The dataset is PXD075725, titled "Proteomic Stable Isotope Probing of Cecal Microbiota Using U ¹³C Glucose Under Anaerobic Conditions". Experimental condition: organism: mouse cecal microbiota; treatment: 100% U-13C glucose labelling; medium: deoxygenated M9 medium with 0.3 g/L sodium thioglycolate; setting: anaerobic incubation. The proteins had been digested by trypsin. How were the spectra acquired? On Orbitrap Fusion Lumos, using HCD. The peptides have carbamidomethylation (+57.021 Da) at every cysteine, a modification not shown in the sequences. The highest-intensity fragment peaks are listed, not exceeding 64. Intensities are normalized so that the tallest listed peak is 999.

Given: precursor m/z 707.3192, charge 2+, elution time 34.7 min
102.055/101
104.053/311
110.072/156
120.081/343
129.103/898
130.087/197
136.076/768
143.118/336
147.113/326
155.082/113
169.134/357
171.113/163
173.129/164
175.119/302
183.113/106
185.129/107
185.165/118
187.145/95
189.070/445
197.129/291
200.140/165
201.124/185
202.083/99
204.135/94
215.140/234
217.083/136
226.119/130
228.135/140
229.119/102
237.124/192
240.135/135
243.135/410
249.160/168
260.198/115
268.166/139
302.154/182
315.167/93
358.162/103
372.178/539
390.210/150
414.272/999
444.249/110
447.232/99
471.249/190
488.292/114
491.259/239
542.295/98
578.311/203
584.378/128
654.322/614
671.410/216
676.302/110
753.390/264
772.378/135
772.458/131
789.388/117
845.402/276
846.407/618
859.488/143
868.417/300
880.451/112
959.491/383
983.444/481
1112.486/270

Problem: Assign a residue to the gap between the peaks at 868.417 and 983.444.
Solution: The match is aspartate (D): gap 115.027, residue mass 115.027.

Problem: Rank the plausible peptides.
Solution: {"MGLEDDVYTGASR": "almost certain"}

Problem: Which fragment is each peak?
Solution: y1 +R = 175.119 | y4 +GAS = 390.210 | y5 +T = 491.259 | y6 +Y = 654.322 | y7 +V = 753.390 | y8 +D = 868.417 | y9 +D = 983.444 | y10 +E = 1112.486 | b2 +MG = 189.070 | b3 +L = 302.154 | internal LED = 358.162 | immonium E = 102.055 | immonium M = 104.053 | immonium Y = 136.076
Probable second peptide in the scan: MGAPVIGLNDSGGAR/2 at m/z 707.86, with y5 = 447.232 | y7 = 676.302 | y8 = 789.388 | y9 = 846.407 | y10 = 959.491